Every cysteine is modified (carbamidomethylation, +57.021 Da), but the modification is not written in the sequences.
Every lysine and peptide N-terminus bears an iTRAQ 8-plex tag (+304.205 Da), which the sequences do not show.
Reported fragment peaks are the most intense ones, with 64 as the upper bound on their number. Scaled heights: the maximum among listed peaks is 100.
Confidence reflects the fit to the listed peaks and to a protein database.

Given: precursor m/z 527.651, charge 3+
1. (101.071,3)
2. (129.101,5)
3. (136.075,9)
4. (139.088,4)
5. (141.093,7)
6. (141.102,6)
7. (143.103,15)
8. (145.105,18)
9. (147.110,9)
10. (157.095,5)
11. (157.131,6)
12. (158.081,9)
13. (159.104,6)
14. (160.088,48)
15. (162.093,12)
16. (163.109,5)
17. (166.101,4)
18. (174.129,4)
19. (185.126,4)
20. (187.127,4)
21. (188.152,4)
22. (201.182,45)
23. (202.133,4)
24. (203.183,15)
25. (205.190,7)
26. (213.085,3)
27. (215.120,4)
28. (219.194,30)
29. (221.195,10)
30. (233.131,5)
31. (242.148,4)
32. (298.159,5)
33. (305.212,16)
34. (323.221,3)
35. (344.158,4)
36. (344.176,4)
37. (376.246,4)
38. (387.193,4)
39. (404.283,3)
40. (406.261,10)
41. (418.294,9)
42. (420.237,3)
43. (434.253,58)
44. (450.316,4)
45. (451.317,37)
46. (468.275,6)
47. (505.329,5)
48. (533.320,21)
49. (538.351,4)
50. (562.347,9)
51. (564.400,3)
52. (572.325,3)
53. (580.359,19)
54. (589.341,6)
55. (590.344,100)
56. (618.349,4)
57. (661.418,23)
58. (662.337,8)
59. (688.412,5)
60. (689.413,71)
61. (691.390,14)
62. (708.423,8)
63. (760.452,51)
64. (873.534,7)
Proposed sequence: EVGVALQEK, 0.99
Elemental formula: C56[13C]14H121N17[15N]2O21
Matched intensity: 55%
Cleavages seen: 8 of 8
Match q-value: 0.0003
Source protein: Aldo-keto reductase family 1 member B1 (Akr1b1, P45376)
Measured neutral mass: 1579.931 Da
Stretches of unproven order: none
Identified fragments:
  101.071 immonium Q
  129.101 int VG-28
  157.095 int VG
  242.148 int LQ
  305.212 intact tag
  406.261 a1
  434.253 b1
  451.317 y1
  505.329 a2
  533.320 b2
  562.347 a3
  580.359 y2
  590.344 b3
  661.418 a4
  689.413 b4
  691.390 y3-17
  708.423 y3
  760.452 b5
  873.534 b6

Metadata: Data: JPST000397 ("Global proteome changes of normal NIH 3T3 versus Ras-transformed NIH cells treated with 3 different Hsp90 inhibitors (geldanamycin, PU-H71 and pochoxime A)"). The sample was prepared from Mus musculus. Recorded for this sample: material: cultured fibroblast cells; time: 24 h treatment; medium: DMEM with 10% fetal bovine serum; mixed in run: normal NIH-3T3 and Ras-transformed NIH-3T3 cells treated with vehicle (DMSO), geldanamycin, PU-H71 or pochoxime A. Proteins were cut into peptides with trypsin. MS/MS acquired on TripleTOF 5600.